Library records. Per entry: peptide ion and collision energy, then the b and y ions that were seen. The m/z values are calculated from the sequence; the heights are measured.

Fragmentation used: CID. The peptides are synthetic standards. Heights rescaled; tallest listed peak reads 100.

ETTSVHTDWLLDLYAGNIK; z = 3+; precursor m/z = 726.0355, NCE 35
  260.197	2 = y2
  374.240	10 = y3
  389.727	2 = y7++
  431.261	57 = y4
  447.240	2 = y8++
  502.298	53 = y5
  503.782	24 = y9++
  518.246	3 = b5
  529.233	3 = b9++
  560.324	4 = y10++
  585.775	11 = b10++
  642.317	32 = b11++
  653.364	2 = y11++
  655.305	2 = b6
  665.362	100 = y6
  699.830	51 = b12++
  710.877	3 = y12++
  756.352	42 = b7
  778.446	20 = y7
  829.930	11 = y14++
  837.904	33 = b14++
  871.379	3 = b8
  873.423	40 = b15++
  879.465	2 = y15++
  893.473	62 = y8
  901.933	17 = b16++
  958.955	5 = b17++
  973.505	6 = y17++
  1006.557	30 = y9
  1015.497	21 = b18++
  1024.028	4 = y18++
  1057.458	4 = b9
  1170.543	9 = b10
  1283.627	1 = b11
  1398.654	2 = b12

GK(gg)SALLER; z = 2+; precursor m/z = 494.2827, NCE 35
  175.119	6 = y1
  300.167	31 = b2
  301.187	3 = y5++
  304.162	16 = y2
  387.199	15 = b3
  417.246	25 = y3
  458.236	7 = b4
  465.772	26 = y7++
  530.330	17 = y4
  571.320	13 = b5
  601.367	30 = y5
  684.404	13 = b6
  688.399	100 = y6
  813.446	8 = b7

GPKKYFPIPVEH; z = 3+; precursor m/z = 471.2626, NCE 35
  155.081	1 = b2
  156.077	8 = y1
  241.124	12 = y4++
  283.176	5 = b3
  285.119	7 = y2
  346.192	12 = y6++
  361.205	20 = b6++
  384.188	5 = y3
  409.732	11 = b7++
  411.271	3 = b4
  419.727	5 = y7++
  481.241	100 = y4
  501.258	1 = y8++
  514.800	2 = b9++
  564.334	5 = b10++
  565.306	3 = y9++
  574.335	3 = b5
  594.325	13 = y5
  628.856	13 = b11++
  629.353	25 = y10++
  691.377	14 = y6
  721.403	42 = b6
  818.456	1 = b7
  931.540	6 = b8